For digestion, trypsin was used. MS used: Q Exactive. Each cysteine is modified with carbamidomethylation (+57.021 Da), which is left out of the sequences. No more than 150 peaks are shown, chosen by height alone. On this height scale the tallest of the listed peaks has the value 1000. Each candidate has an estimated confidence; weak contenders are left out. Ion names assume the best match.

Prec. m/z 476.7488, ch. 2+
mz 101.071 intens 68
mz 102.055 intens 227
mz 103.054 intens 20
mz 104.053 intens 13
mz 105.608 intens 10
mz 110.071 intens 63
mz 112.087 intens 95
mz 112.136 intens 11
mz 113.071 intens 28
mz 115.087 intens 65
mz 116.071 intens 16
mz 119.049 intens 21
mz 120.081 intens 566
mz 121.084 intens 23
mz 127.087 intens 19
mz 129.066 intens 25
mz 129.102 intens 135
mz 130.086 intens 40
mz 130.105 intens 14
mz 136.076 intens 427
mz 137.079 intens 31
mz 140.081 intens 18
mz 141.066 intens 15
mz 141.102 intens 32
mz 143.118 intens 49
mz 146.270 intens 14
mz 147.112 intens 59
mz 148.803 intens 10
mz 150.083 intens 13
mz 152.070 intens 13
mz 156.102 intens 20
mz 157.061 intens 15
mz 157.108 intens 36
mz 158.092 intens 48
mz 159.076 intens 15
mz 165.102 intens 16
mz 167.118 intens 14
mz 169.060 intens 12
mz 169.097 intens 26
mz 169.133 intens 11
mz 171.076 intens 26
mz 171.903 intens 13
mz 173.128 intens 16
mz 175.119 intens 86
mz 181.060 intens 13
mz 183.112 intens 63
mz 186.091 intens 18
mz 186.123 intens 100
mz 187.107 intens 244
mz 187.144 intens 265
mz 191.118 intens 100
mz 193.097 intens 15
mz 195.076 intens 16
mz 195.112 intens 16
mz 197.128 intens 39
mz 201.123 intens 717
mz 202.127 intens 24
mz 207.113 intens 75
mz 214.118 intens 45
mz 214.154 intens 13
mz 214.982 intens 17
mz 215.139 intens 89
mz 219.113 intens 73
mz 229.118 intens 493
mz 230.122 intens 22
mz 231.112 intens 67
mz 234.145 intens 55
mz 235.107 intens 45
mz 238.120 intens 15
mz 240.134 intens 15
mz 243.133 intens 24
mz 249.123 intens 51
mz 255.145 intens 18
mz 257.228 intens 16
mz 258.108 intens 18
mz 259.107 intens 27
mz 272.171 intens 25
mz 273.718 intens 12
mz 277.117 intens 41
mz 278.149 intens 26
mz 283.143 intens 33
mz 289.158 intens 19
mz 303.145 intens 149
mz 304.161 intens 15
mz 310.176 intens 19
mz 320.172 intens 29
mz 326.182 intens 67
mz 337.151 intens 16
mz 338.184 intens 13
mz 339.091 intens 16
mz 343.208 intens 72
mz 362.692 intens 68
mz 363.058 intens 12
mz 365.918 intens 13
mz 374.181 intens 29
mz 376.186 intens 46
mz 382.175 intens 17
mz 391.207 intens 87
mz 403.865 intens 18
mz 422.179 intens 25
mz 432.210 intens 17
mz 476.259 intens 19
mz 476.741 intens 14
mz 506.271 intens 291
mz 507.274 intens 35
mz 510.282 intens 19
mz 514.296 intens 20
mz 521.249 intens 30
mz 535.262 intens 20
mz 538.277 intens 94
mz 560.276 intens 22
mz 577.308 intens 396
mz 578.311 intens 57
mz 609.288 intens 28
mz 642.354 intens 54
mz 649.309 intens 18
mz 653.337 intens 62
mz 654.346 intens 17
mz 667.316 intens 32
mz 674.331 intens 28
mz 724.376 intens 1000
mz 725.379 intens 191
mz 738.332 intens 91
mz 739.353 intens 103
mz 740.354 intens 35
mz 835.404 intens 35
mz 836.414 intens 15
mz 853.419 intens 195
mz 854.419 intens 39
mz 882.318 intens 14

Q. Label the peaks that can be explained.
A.
102.055	imm(E)
112.087	imm(R-NH3)
120.081	imm(F)
121.084	imm(F) 13C
136.076	imm(Y)
137.079	imm(Y) 13C
169.097	y2-H2O
187.107	y2
191.118	int(FA-CO)
201.123	a2
202.127	a2 13C
207.113	int(AY-CO)
219.113	int(FA)
229.118	b2
230.122	b2 13C
235.107	int(AY)
249.123	int(EF-CO)
259.107	int(EF-H2O)
277.117	int(EF)
289.158	y5++
320.172	int(YR)
326.182	y3-NH3
343.208	y3
362.692	y6++
376.186	b3
382.175	int(FAY)
391.207	int(AYR)
506.271	y4
507.274	y4 13C
538.277	int(FAYR)
560.276	y5-NH3
577.308	y5
578.311	y5 13C
724.376	y6
725.379	y6 13C
835.404	y7-H2O
836.414	y7-H2O 13C
853.419	y7
854.419	y7 13C

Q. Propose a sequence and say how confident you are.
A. VEFAYRPA 99%

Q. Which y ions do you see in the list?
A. y2, y3, y4, y5, y6 and y7.

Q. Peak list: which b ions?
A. b2 and b3.

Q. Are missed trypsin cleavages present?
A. No.